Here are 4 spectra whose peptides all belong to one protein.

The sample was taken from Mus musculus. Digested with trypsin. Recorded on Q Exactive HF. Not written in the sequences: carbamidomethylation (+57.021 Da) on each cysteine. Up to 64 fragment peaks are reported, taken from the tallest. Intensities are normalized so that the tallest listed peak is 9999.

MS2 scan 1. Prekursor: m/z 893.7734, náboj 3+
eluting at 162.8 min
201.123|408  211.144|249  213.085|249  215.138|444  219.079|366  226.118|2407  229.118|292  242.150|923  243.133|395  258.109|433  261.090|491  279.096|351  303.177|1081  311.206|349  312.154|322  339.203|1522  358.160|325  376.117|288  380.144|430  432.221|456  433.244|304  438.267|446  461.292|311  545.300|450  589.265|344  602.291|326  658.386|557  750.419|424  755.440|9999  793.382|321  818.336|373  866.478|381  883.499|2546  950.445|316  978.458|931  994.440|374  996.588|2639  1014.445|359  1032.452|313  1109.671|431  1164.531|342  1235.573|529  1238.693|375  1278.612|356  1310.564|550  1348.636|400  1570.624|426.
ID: MSEQLNDLTYDMEILQPLLEQR [99%]
Matched peaks:
201.123|408[int(DL-CO)]  211.144|249[int(PL)]  213.085|249[?]  215.138|444[int(LT)]  219.079|366[b2]  226.118|2407[int(QP)]  229.118|292[int(DL)]  242.150|923[int(QL)]  243.133|395[int(EI)]  258.109|433[int(EQ)]  261.090|491[int(ME)]  279.096|351[int(YD)]  303.177|1081[y2]  311.206|349[?]  312.154|322[?]  339.203|1522[int(LQP)]  358.160|325[?]  376.117|288[int(DME)]  380.144|430[int(TYD)]  432.221|456[y3]  433.244|304[y7-H2O++]  438.267|446[?]  461.292|311[?]  545.300|450[y4]  589.265|344[b5]  602.291|326[?]  658.386|557[y5]  750.419|424[?]  755.440|9999[y6]  793.382|321[?]  818.336|373[b7]  866.478|381[y7-NH3]  883.499|2546[y7]  950.445|316[?]  978.458|931[?]  994.440|374[?]  996.588|2639[y8]  1014.445|359[b9-H2O]  1032.452|313[b9]  1109.671|431[y9]  1164.531|342[?]  1235.573|529[?]  1238.693|375[y10]  1278.612|356[?]  1310.564|550[b11]  1348.636|400[?]  1570.624|426[b13].

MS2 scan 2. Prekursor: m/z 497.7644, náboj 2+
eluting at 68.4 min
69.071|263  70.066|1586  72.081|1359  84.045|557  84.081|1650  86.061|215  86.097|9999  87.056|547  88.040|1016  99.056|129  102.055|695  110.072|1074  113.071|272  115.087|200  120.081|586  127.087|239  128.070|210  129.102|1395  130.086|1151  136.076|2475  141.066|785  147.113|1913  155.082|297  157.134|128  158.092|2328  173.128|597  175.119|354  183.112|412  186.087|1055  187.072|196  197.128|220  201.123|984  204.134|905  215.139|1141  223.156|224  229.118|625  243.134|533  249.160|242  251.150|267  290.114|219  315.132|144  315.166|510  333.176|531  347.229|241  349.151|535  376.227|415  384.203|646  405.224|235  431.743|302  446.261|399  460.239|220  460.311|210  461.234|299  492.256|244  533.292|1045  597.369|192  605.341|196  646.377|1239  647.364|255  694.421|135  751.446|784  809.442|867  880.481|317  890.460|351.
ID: NAYLSLEGK [99%]
Matched peaks:
69.071|263[?]  70.066|1586[?]  72.081|1359[?]  84.045|557[imm. E-H2O]  84.081|1650[imm. K-NH3]  86.061|215[?]  86.097|9999[imm. L/I]  87.056|547[a1]  88.040|1016[?]  99.056|129[?]  102.055|695[imm. E]  110.072|1074[?]  113.071|272[?]  115.087|200[?]  120.081|586[?]  127.087|239[?]  128.070|210[?]  129.102|1395[y1-H2O]  130.086|1151[y1-NH3]  136.076|2475[imm. Y]  141.066|785[?]  147.113|1913[y1]  155.082|297[?]  157.134|128[?]  158.092|2328[a2]  173.128|597[int(LS-CO)]  175.119|354[?]  183.112|412[int(LS-H2O)]  186.087|1055[b2]  187.072|196[int(EG)]  197.128|220[?]  201.123|984[int(LS)]  204.134|905[y2]  215.139|1141[int(LE-CO)]  223.156|224[?]  229.118|625[?]  243.134|533[int(LE)]  249.160|242[?]  251.150|267[?]  290.114|219[?]  315.132|144[?]  315.166|510[y3-H2O]  333.176|531[y3]  347.229|241[?]  349.151|535[b3]  376.227|415[?]  384.203|646[?]  405.224|235[y7++]  431.743|302[?]  446.261|399[y4]  460.239|220[?]  460.311|210[?]  461.234|299[?]  492.256|244[?]  533.292|1045[y5]  597.369|192[?]  605.341|196[?]  646.377|1239[y6]  647.364|255[?]  694.421|135[?]  751.446|784[?]  809.442|867[y7]  880.481|317[y8]  890.460|351[?].

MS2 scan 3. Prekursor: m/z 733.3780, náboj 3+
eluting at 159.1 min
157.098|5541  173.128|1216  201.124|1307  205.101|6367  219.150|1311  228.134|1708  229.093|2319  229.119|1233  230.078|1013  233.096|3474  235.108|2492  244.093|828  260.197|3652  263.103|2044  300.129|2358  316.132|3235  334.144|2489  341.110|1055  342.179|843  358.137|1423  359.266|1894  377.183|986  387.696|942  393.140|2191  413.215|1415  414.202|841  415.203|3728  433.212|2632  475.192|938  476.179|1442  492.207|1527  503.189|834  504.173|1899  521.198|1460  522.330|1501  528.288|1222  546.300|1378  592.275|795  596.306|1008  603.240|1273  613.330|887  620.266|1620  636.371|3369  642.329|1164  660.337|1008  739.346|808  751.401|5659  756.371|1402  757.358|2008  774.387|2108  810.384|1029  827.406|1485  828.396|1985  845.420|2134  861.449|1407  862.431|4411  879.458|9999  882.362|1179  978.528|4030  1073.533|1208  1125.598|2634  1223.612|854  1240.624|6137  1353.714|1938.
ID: TMTVINNAIDFVQDNYVLK [99%]
Matched peaks:
157.098|5541[?]  173.128|1216[int(TV-CO)]  201.124|1307[int(TV)]  205.101|6367[a2]  219.150|1311[?]  228.134|1708[int(IN)]  229.093|2319[int(NN)]  229.119|1233[int(ID)]  230.078|1013[int(DN)]  233.096|3474[b2]  235.108|2492[int(DF-CO)]  244.093|828[int(QD)]  260.197|3652[y2]  263.103|2044[int(DF)]  300.129|2358[int(NNA)]  316.132|3235[b3-H2O]  334.144|2489[b3]  341.110|1055[?]  342.179|843[int(INN)]  358.137|1423[int(QDN)]  359.266|1894[y3]  377.183|986[int(NYV)]  387.696|942[?]  393.140|2191[int(DNY)]  413.215|1415[int(INNA)]  414.202|841[int(NAID)]  415.203|3728[b4-H2O]  433.212|2632[b4]  475.192|938[?]  476.179|1442[?]  492.207|1527[int(DNYV)]  503.189|834[?]  504.173|1899[?]  521.198|1460[int(QDNY)]  522.330|1501[y4]  528.288|1222[b5-H2O]  546.300|1378[b5]  592.275|795[?]  596.306|1008[?]  603.240|1273[?]  613.330|887[?]  620.266|1620[?]  636.371|3369[y5]  642.329|1164[b6-H2O]  660.337|1008[b6]  739.346|808[?]  751.401|5659[y6]  756.371|1402[b7-H2O]  757.358|2008[b7-NH3]  774.387|2108[b7]  810.384|1029[?]  827.406|1485[b8-H2O]  828.396|1985[b8-NH3]  845.420|2134[b8]  861.449|1407[y7-H2O]  862.431|4411[y7-NH3]  879.458|9999[y7]  882.362|1179[?]  978.528|4030[y8]  1073.533|1208[b10]  1125.598|2634[y9]  1223.612|854[?]  1240.624|6137[y10]  1353.714|1938[y11].

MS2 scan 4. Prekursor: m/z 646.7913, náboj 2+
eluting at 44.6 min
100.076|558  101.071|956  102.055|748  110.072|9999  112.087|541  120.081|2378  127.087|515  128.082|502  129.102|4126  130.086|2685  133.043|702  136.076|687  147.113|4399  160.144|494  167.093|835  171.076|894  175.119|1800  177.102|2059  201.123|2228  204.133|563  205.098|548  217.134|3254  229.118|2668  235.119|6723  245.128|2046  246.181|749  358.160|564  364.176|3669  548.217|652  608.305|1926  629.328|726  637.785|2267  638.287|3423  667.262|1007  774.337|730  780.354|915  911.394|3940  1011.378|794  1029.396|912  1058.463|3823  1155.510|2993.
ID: HPFMGDTCTVK [99%]
Matched peaks:
100.076|558[?]  101.071|956[?]  102.055|748[?]  110.072|9999[imm. H]  112.087|541[?]  120.081|2378[imm. F]  127.087|515[?]  128.082|502[?]  129.102|4126[y1-H2O]  130.086|2685[y1-NH3]  133.043|702[imm. C(cam)]  136.076|687[?]  147.113|4399[y1]  160.144|494[?]  167.093|835[?]  171.076|894[?]  175.119|1800[?]  177.102|2059[?]  201.123|2228[int(TV)]  204.133|563[?]  205.098|548[?]  217.134|3254[int(PF-CO)]  229.118|2668[?]  235.119|6723[b2]  245.128|2046[int(PF)]  246.181|749[y2]  358.160|564[?]  364.176|3669[b3-H2O]  548.217|652[int(PFMGD)]  608.305|1926[y5]  629.328|726[?]  637.785|2267[p-H2O++]  638.287|3423[p-H2O++ 13C]  667.262|1007[b6-H2O]  774.337|730[?]  780.354|915[y7]  911.394|3940[y8]  1011.378|794[?]  1029.396|912[b9-H2O]  1058.463|3823[y9]  1155.510|2993[y10].

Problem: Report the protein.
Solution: Multimerin-1 (Mmrn1, B2RPV6).

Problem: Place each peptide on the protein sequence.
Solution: NAYLSLEGK (338-346), MSEQLNDLTYDMEILQPLLEQR (619-640), TMTVINNAIDFVQDNYVLK (714-732), HPFMGDTCTVK (1051-1061).

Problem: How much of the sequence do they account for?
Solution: 61 of its 1210 residues (5%).